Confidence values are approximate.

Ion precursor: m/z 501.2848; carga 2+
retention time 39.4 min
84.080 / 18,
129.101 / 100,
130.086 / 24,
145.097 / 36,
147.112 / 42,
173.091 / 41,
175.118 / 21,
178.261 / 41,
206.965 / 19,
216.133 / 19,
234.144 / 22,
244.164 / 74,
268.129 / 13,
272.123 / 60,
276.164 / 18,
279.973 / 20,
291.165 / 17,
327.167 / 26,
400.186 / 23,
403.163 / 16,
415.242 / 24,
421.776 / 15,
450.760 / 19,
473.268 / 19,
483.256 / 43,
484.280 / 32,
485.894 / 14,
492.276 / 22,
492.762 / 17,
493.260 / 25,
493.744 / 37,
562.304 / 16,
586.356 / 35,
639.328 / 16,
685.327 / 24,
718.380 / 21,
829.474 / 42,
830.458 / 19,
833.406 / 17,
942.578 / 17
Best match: TADKLTQPK
How sure: 99%
Formula: C43H76N12O15 | Calculated mass: 1000.5553 Da | Explained intensity: 48% | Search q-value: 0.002
Labelled peaks: 84.080: immonium K-17; 129.101: y1-18; 130.086: y1-17; 145.097: a2; 147.112: y1; 173.091: b2; 244.164: y2; 327.167: internal TQP; 415.242: y7(2+); 450.760: y8(2+); 473.268: y4; 492.276: precursor-18(2+); 492.762: precursor-17(2+); 586.356: y5; 829.474: y7

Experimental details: Sample details: organism: Saccharomyces cerevisiae. Enzyme used for proteolysis: trypsin. Which fragmentation method? HCD.